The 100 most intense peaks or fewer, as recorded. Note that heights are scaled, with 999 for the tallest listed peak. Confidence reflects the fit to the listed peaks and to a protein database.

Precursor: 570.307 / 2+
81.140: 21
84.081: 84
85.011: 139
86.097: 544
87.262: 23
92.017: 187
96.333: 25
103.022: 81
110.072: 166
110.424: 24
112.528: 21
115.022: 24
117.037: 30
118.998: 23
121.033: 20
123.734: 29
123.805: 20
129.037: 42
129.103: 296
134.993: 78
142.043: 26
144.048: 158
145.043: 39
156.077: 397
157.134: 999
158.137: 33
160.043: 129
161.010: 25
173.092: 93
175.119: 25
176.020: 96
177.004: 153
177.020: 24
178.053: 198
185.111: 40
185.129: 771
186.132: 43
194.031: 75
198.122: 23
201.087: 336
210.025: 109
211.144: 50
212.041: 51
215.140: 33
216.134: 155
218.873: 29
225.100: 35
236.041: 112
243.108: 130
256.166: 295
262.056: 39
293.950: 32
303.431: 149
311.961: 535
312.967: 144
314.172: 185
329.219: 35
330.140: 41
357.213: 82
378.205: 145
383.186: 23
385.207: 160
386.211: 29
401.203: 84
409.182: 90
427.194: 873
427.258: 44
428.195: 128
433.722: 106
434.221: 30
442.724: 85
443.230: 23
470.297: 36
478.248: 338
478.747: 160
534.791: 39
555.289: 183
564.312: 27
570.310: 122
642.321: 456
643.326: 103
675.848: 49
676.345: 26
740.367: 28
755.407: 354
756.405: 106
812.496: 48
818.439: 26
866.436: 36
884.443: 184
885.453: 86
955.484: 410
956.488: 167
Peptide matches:
#1 ALAELSKPSSH, 99%
Molecular formula: C49H82N14O17; Share of listed intensity explained: 71%; Backbone bonds with an ion: 10 of 10; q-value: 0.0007; Protein match: ATP synthase F(0) complex subunit e, mitochondrial (Dvir\GJ22808, B4LY70); Protein positions: 70-80; Order not shown by the fragments: none
Peak identities:
  157.134 a2
  427.194 y4
  185.129 b2
  86.097 L/I immonium
  642.321 y6
  955.484 y9
  156.077 y1
  755.407 y7
  478.248 y9²⁺
  201.087 internal-AE
  256.166 b3
  314.172 internal-LAE
  884.443 y8
  555.289 y5
  956.488 y9 iso1
  110.072 H immonium
  385.207 b4
  478.747 y9²⁺ iso1
  216.134 internal-SK
  378.205 y7²⁺
  243.108 y2
  428.195 y4 iso1
  570.310 precursor²⁺
  433.722 y8-H2O²⁺
  756.405 y7 iso1
  643.326 y6 iso1
  173.092 internal-AE-CO
  409.182 y4-H2O
  885.453 y8 iso1
  442.724 y8²⁺
  84.081 K-NH3 immonium
  401.203 internal-AELS
  357.213 b7²⁺
  427.258 internal-LAEL
  186.132 b2 iso1
  330.140 y3
  534.791 y10²⁺
  866.436 y8-H2O
  225.100 y2-H2O
  329.219 internal-LSK
  158.137 a2 iso1
  434.221 y8-H2O²⁺ iso1
  386.211 b4 iso1
  443.230 y8²⁺ iso1
  198.122 internal-SK-H2O

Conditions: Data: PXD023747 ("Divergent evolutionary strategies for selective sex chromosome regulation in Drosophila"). The sample analysed here came from Drosophila virilis. Sample conditions: treatment: FLAG pull-down of MSL2vir-FLAG; extract: anti-FLAG affinity purification, on-bead tryptic digest. Proteins were proteolysed with trypsin. The mass spectrometer used was Q Exactive HF, with HCD as the fragmentation method.